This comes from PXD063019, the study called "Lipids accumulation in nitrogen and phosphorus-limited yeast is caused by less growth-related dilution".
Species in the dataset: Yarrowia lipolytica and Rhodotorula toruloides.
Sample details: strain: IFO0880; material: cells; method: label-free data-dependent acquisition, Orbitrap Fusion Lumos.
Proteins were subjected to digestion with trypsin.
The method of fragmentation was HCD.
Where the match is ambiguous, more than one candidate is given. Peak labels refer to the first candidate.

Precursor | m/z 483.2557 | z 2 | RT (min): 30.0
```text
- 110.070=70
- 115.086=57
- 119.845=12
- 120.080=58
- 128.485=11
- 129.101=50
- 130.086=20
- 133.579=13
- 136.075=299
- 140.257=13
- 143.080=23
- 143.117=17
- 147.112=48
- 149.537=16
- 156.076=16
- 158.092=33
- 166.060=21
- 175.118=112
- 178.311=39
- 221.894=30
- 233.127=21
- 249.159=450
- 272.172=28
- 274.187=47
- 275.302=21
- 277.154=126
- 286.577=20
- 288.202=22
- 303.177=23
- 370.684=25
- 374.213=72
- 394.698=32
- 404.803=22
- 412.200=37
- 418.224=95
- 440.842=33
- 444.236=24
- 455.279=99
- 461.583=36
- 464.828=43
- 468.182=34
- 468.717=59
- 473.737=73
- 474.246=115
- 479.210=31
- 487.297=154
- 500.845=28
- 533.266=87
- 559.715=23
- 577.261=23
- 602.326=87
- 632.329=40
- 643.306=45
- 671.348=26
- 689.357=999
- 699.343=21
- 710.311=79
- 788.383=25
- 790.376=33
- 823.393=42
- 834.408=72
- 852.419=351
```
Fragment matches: 175.118 = y1+ +R, 303.177 = y2+ +Q, 374.213 = y3+ +A, 487.297 = y4+ +I, 602.326 = y5+ +D, 689.357 = y6+ +S, 852.419 = y7+ +Y, 277.154 = b2+ +IY, 479.210 = b4+ +SD, 158.092 = y1-NH3+, 671.348 = y6-H2O+, 834.408 = y7-H2O+, 249.159 = a2+, 474.246 = p-H2O++, 136.075 = immonium Y
Interpretation: IYSDIAQR
Confidence in the match: 0.99
Next best: n/a
Chemical formula: C42H68N12O14
Mass error: -1.0 ppm
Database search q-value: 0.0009